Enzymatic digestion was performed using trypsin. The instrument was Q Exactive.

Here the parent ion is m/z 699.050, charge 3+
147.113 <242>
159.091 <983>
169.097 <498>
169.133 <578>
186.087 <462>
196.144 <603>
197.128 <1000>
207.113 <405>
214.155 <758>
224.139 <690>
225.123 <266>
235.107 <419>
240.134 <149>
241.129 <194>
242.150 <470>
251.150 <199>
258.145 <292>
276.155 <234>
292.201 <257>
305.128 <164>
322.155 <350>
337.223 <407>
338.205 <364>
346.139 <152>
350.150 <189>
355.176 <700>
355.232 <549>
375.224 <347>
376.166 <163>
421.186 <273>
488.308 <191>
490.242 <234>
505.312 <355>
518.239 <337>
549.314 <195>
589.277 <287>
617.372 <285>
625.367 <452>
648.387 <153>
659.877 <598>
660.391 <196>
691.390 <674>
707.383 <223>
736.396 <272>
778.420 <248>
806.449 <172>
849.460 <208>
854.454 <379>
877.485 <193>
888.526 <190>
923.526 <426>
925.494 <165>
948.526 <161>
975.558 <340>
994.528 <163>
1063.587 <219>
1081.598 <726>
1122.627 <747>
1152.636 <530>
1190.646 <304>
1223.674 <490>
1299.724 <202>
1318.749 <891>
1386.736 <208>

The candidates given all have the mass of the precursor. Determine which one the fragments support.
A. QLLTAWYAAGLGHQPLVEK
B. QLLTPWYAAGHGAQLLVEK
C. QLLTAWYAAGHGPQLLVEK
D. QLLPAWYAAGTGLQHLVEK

D
Matched b and y ions by option: 6 for A, 7 for B, 6 for C and 12 for D.

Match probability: 99%
Peaks accounted for: 147.113 -> y1 | 159.091 -> immonium W | 169.097 -> internal PA | 207.113 -> internal YA-CO | 214.155 -> a2 | 224.139 -> b2-H2O | 225.123 -> b2-NH3 | 235.107 -> internal YA | 242.150 -> b2 | 251.150 -> internal HL | 258.145 -> y2-H2O | 276.155 -> y2 | 322.155 -> internal WY-CO | 337.223 -> b3-H2O | 338.205 -> b3-NH3 | 350.150 -> internal WY | 355.176 -> internal PAW | 355.232 -> b3 | 375.224 -> y3 | 421.186 -> internal AWY | 488.308 -> y4 | 505.312 -> b5-H2O | 518.239 -> internal PAWY | 589.277 -> internal PAWYA | 625.367 -> y5 | 691.390 -> b6-H2O | 736.396 -> y6-NH3 | 854.454 -> b7-H2O | 923.526 -> y8 | 925.494 -> b8-H2O | 1063.587 -> y10-H2O | 1081.598 -> y10 | 1152.636 -> y11 | 1223.674 -> y12 | 1386.736 -> y13
Likely interfering peptide: GGAMESFVPVFSGTLGSLGRK, 3+, precursor 699.70. Ions: 186.087 -> b3 | 617.372 -> y6 | 888.526 -> y9 | 975.558 -> y10 | 1122.627 -> y11 | 1318.749 -> y13